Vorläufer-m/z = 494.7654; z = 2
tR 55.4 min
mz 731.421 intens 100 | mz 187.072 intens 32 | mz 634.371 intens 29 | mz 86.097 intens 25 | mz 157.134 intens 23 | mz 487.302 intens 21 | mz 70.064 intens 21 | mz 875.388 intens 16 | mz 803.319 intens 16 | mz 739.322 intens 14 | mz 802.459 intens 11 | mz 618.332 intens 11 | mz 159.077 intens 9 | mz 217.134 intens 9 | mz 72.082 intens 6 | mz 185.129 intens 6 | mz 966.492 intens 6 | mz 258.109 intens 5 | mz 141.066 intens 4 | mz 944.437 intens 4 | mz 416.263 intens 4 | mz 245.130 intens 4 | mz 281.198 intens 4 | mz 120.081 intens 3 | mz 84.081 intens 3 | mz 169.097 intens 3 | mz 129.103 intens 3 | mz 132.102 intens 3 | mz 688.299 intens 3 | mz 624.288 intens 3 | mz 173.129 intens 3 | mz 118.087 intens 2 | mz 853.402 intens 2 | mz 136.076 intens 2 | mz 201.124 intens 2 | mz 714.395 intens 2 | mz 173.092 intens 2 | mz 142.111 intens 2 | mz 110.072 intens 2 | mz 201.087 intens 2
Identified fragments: {"P immonium": 70.064, "L/I immonium": 86.097, "F immonium": 120.081, "y1": 132.102, "a2": 159.077, "int. AP": 169.097, "int. EA-CO": 173.092, "b2": 187.072, "int. EA": 201.087, "int. PF-CO": 217.134, "int. PF": 245.130, "b3": 258.109, "y3": 416.263, "y4": 487.302, "y5": 634.371, "y6-NH3": 714.395, "y6": 731.421, "y7": 802.459}
Peptide matches:
#1 GEAPFAQRI - 99%
Formula: C44H69N13O13
Backbone bonds with an ion: 6 of 8
Protein match: Cytochrome c oxidase assembly factor 3 homolog, mitochondrial (COA3, Q9Y2R0)
Precursor neutral mass: 987.516 Da
Order not shown by the fragments: G1-E2, Q7-R8

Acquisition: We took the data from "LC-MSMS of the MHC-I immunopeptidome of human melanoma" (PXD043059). Taxon: Homo sapiens. Recorded for this sample: extract: MHC class I immunoprecipitated peptides. No protease digestion was performed before the peptides were measured. Run on orbitrap.